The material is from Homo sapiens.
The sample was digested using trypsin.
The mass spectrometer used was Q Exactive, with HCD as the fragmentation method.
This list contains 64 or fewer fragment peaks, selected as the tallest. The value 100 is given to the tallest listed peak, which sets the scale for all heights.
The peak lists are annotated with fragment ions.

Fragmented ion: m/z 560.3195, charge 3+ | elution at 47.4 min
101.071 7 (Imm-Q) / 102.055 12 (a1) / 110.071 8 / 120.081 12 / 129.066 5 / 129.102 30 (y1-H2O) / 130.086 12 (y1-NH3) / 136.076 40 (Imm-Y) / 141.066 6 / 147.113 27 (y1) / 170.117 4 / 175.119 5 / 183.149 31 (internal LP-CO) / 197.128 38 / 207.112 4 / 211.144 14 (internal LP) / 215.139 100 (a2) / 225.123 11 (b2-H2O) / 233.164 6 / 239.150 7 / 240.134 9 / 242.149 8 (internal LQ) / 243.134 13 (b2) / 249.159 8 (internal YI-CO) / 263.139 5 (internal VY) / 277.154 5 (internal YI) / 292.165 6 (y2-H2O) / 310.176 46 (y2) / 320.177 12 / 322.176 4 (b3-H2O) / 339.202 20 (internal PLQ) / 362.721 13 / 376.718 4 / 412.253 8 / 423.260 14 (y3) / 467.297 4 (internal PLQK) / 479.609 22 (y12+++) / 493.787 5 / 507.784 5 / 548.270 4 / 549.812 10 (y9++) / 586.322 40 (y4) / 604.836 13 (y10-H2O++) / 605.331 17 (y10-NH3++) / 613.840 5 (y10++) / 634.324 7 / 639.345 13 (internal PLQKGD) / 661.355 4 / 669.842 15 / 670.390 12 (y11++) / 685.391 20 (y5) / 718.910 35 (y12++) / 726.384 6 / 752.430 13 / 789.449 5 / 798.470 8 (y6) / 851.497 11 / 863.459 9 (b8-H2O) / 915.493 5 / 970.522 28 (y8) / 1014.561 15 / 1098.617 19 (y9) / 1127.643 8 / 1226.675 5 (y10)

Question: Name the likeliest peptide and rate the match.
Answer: ELPLQKGDIVYIYK [0.99]